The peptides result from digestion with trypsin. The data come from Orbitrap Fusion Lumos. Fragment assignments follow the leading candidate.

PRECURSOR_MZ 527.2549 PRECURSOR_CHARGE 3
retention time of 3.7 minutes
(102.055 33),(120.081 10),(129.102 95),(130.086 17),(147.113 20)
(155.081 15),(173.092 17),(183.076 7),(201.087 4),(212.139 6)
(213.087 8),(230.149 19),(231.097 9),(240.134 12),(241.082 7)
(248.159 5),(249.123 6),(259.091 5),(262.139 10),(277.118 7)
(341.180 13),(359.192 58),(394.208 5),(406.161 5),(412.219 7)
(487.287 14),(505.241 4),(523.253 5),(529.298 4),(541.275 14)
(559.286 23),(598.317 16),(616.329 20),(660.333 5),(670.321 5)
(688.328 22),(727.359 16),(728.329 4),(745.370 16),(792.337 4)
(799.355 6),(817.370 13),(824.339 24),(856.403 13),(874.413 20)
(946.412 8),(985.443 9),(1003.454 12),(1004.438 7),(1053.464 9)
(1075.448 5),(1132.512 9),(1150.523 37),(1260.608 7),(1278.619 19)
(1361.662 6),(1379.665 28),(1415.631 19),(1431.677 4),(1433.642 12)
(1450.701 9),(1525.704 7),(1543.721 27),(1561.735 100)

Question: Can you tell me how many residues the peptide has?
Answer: It contains 13 residues.

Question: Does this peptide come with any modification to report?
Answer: Negative.

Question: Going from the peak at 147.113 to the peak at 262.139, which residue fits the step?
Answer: The gap equals 115.026 and corresponds to aspartate (D), which has a residue mass of 115.027.

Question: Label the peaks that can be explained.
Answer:
147.113 → y1
262.139 → y2
359.192 → y3
487.287 → y4
616.329 → y5
745.370 → y6
874.413 → y7
1003.454 → y8
1150.523 → y9
1278.619 → y10
1379.665 → y11
1450.701 → y12
201.087 → b2
1433.642 → b12
129.102 → y1-H2O
130.086 → y1-NH3
341.180 → y3-H2O
598.317 → y5-H2O
727.359 → y6-H2O
856.403 → y7-H2O
985.443 → y8-H2O
1132.512 → y9-H2O
1260.608 → y10-H2O
1361.662 → y11-H2O
183.076 → b2-H2O
412.219 → b4-H2O
559.286 → b5-H2O
688.328 → b6-H2O
817.370 → b7-H2O
946.412 → b8-H2O
1075.448 → b9-H2O
1415.631 → b12-H2O
102.055 → a1
173.092 → a2
212.139 → internal TK-H2O
213.087 → internal PD
230.149 → internal TK
231.097 → internal EE-CO
241.082 → internal EE-H2O
249.123 → internal FE-CO
259.091 → internal EE
277.118 → internal FE
406.161 → internal FEE
120.081 → imm(F)

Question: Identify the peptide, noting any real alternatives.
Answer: EATKFEEEEKPDK
Estimated probability: 99%
Lower-ranked matches: n/a

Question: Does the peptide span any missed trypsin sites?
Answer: Missed after K4; count 1.

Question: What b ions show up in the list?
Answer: b2 and b12.